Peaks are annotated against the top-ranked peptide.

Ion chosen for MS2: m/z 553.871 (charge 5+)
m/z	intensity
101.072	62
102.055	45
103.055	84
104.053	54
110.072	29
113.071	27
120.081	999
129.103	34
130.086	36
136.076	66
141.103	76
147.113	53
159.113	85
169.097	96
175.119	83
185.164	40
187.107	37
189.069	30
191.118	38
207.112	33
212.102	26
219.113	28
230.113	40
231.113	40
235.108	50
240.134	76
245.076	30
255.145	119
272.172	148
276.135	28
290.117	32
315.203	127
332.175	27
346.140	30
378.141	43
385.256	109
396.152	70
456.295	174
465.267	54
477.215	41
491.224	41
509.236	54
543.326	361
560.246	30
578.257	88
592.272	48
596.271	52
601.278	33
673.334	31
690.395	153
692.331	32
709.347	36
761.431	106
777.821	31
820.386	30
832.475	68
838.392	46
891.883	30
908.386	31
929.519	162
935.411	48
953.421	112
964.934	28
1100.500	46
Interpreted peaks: 175.12 is y1 | 272.17 is y2 | 385.26 is y3 | 456.30 is y4 | 543.33 is y5 | 690.40 is y6 | 761.43 is y7 | 832.48 is y8 | 929.52 is y9 | 465.27 is y9^2 | 396.15 is b3 | 509.24 is b4 | 596.27 is b5 | 709.35 is b6 | 838.39 is b7 | 953.42 is b8 | 477.22 is b8^2 | 1100.50 is b9 | 601.28 is b10^2 | 255.15 is y2-17 | 378.14 is b3-18 | 491.22 is b4-18 | 578.26 is b5-18 | 820.39 is b7-18 | 935.41 is b8-18 | 592.27 is b10-18^2 | 102.06 is a1 | 141.10 is internal PA-28 | 169.10 is internal PA | 189.07 is internal GM | 191.12 is internal AF-28 | 207.11 is internal FS-28 | 212.10 is internal TQ-18 | 219.11 is internal AF | 230.11 is internal TQ | 235.11 is internal FS | 240.13 is internal PAA | 245.08 is internal ED | 276.14 is internal AFG | 290.12 is internal GMT | 101.07 is immonium Q | 104.05 is immonium M | 110.07 is immonium H | 120.08 is immonium F
Peptide candidates:
#1 EEHLSIEDFTQAFGMTPAAFSALPR	almost certain, 99%
Mods: none
Calculated mass: 2764.3167 Da
Share of listed intensity explained: 82%
Bonds covered: 17 of 24
Organism: Homo sapiens
Stretches of unproven order: E1-H3, Q11-T16

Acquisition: This one is from Homo sapiens. The peptides come from proteins digested with trypsin. The fragments were produced by HCD.